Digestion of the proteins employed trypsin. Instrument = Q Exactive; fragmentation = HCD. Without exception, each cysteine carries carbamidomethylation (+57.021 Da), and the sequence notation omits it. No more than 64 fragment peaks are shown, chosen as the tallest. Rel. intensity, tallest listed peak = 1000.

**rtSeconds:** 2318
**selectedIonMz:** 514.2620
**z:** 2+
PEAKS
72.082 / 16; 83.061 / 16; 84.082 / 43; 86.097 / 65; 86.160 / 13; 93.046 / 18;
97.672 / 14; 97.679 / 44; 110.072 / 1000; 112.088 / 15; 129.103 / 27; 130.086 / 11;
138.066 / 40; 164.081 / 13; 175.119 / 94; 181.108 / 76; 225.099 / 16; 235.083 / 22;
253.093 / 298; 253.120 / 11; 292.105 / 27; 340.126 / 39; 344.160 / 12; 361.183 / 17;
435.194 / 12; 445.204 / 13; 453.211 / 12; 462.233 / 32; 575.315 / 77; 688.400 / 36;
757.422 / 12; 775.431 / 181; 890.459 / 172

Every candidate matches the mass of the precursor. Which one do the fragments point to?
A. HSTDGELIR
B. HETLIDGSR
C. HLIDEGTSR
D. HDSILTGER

HDSILTGER, listed as D. b and y ions with a match: 3 for A, 2 for B, 2 for C and 10 for D.

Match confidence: 99%
Labelled peaks: 86.097 = immonium L/I, 110.072 = immonium H, 112.088 = immonium R-NH3, 175.119 = y1, 225.099 = a2, 235.083 = b2-H2O, 253.093 = b2, 340.126 = b3, 344.160 = y3-NH3, 361.183 = y3, 445.204 = y4-NH3, 453.211 = b4, 462.233 = y4, 575.315 = y5, 688.400 = y6, 757.422 = y7-H2O, 775.431 = y7, 890.459 = y8